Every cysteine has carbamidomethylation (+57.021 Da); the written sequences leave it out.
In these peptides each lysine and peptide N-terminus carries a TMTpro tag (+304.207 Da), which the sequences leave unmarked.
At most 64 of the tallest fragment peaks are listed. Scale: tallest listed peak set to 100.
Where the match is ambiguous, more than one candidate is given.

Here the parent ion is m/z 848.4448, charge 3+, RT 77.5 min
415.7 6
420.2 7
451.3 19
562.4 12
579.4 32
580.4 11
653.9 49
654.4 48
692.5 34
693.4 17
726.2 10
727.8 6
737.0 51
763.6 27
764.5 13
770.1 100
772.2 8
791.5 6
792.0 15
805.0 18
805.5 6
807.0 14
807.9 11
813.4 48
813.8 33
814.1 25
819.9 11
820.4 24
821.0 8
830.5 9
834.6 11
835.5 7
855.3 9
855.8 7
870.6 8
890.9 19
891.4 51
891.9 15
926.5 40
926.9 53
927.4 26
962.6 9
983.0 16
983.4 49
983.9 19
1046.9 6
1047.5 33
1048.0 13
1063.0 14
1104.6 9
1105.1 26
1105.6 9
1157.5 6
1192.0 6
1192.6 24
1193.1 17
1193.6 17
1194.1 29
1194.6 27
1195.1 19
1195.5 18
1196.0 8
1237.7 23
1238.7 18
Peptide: DRFGTYFDGSMGAAALQK
P(correct): 0.99
Modifications: only the fixed ones
Formula: C101[13C]14H177N25[15N]4O33S
Monoisotopic mass: 2542.3135 Da
Precursor mass error: -0.4 ppm
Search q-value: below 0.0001
Source protein: DNA-directed RNA polymerase subunit beta' (rpoC, A0ABY3WDV2)
Protein positions: 246-263
Protein's organism: Streptomyces formicae
Fragment ions:
420.2	b1
451.3	y1
562.4	y2-NH3
579.4	y2
580.4	y2 M+1
653.9	b8²⁺
692.5	y3
693.4	y3 M+1
726.2	b10²⁺
763.6	y4
764.5	y4 M+1
791.5	b11²⁺
820.4	b12²⁺
834.6	y5
835.5	y5 M+1
855.8	b13²⁺
890.9	b14²⁺
926.9	b15²⁺
962.6	y7
983.4	b16²⁺
1047.5	b17²⁺
1063.0	y17²⁺
1237.7	y10
1238.7	y10 M+1

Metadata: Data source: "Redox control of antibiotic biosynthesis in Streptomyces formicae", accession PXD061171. The sample is from Streptomyces formicae. The sample: material: whole-cell biomass; medium: SFM agar; time: 5 days growth. Enzymatic digestion was performed using trypsin. MS instrument: Orbitrap Eclipse | fragmentation: CID. Fragment masses are of low resolution, good to about 0.5 m/z.